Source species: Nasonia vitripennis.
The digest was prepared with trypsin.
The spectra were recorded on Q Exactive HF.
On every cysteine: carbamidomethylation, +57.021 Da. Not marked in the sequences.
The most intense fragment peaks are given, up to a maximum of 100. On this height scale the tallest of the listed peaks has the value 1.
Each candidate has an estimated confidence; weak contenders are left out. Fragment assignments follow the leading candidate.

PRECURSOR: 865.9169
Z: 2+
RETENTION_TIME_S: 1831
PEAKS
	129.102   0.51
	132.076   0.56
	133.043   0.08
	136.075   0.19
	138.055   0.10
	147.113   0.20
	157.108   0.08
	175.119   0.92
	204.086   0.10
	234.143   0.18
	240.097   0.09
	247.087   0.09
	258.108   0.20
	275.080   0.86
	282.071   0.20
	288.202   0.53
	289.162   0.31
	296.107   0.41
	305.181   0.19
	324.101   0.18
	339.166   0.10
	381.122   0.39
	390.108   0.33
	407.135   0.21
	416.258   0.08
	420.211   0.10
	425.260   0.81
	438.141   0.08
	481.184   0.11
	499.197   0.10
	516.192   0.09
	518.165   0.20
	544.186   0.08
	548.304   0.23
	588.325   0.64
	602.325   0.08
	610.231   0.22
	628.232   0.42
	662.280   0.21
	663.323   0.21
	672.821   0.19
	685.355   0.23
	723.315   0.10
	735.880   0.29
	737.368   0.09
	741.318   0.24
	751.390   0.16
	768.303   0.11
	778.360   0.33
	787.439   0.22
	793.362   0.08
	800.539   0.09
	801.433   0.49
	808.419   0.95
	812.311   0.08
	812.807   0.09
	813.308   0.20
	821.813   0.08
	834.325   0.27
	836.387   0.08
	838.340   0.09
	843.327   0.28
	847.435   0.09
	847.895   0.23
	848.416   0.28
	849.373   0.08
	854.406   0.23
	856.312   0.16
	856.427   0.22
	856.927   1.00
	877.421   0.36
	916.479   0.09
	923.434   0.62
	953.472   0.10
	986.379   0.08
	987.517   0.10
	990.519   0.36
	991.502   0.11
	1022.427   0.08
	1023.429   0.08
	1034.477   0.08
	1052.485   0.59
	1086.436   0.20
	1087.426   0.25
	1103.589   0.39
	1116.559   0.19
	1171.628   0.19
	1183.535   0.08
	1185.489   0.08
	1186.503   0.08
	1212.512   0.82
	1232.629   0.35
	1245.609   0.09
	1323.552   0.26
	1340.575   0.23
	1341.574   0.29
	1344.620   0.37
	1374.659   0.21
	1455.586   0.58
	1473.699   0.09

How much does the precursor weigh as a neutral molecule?
By the relation M = (m/z − 1.00728) × 2, M is 1729.819 Da.

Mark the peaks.
147.113 = y1, 234.143 = y2, 305.181 = y3, 420.211 = y4, 548.304 = y5, 663.323 = y6, 778.360 = y7, 877.421 = y8, 990.519 = y9, 1103.589 = y10, 1232.629 = y11, 685.355 = y12^2, 735.880 = y13^2, 499.197 = b4, 628.232 = b5, 741.318 = b6, 854.406 = b7, 953.472 = b8, 1183.535 = b10, 129.102 = y1-18, 481.184 = b4-18, 610.231 = b5-18, 723.315 = b6-18, 836.387 = b7-18, 856.927 = p-18^2

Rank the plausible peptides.
EMTHELLVDDKDASK - very high
Probable co-eluting peptide: NCDQCEDGYYHIR (2+), giving 175.119 = y1, 275.080 = b2, 288.202 = y2, 390.108 = b3, 425.260 = y3, 518.165 = b4, 588.325 = y4, 751.390 = y5, 923.434 = y7, 1052.485 = y8, 1212.512 = y9, 1340.575 = y10, 1455.586 = y11